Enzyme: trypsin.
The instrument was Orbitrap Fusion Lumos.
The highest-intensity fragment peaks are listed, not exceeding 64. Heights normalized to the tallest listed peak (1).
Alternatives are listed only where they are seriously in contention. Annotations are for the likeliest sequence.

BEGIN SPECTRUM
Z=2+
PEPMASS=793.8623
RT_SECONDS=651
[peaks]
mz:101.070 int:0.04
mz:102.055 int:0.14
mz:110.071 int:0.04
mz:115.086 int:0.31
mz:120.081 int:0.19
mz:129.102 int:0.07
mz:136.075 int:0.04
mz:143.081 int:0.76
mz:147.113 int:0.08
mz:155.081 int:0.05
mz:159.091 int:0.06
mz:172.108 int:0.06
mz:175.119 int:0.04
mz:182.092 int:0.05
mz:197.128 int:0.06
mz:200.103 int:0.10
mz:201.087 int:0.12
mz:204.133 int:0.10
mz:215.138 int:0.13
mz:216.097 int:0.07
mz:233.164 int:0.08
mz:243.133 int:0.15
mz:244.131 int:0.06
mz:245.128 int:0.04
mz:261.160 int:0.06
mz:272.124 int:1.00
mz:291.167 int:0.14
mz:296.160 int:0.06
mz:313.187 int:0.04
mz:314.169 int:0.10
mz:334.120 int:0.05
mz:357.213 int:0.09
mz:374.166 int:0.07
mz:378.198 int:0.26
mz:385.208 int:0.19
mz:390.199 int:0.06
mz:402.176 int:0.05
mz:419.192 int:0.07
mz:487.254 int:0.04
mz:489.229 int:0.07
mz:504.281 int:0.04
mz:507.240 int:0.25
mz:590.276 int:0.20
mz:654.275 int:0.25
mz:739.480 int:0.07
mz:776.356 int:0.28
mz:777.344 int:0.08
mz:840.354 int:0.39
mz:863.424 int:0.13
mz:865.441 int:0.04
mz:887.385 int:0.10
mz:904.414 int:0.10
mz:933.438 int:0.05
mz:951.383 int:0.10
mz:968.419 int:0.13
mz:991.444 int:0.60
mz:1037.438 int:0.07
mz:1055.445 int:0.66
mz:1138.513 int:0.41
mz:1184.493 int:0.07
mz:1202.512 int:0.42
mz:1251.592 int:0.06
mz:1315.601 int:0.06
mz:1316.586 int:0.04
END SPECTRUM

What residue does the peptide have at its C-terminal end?
Lysine [K].

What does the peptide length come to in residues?
It has 14 residues.

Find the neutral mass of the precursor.
The neutral mass is 1585.710 Da, from (m/z − 1.00728) × 2.

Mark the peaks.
{"101.070": "imm. Q", "102.055": "imm. E", "115.086": "a2", "120.081": "imm. F", "129.102": "y1-H2O", "143.081": "b2", "147.113": "y1", "159.091": "imm. W", "201.087": "int(AE)", "204.133": "y2", "215.138": "int(EL-CO)", "216.097": "int(SQ)", "233.164": "int(LF-CO)", "243.133": "int(EL)", "244.131": "a3", "261.160": "int(LF)", "272.124": "b3", "291.167": "y3", "296.160": "int(AEL-H2O)", "314.169": "int(AEL)", "334.120": "int(WM(+15.99))", "357.213": "a4", "378.198": "y4", "385.208": "b4", "390.199": "int(ELF)", "402.176": "int(SQW)", "489.229": "y5-H2O", "507.240": "y5", "590.276": "y6-CH4SO", "654.275": "y6", "776.356": "y7-CH4SO", "840.354": "y7", "904.414": "y8-CH4SO", "933.438": "b8", "951.383": "y8-NH3", "968.419": "y8", "991.444": "y9-CH4SO", "1037.438": "y9-H2O", "1055.445": "y9", "1138.513": "y10-CH4SO", "1184.493": "y10-H2O", "1202.512": "y10", "1251.592": "y11-CH4SO", "1315.601": "y11"}

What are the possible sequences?
AAELFSQWM(+15.99)ESSGK
Probability correct: 0.99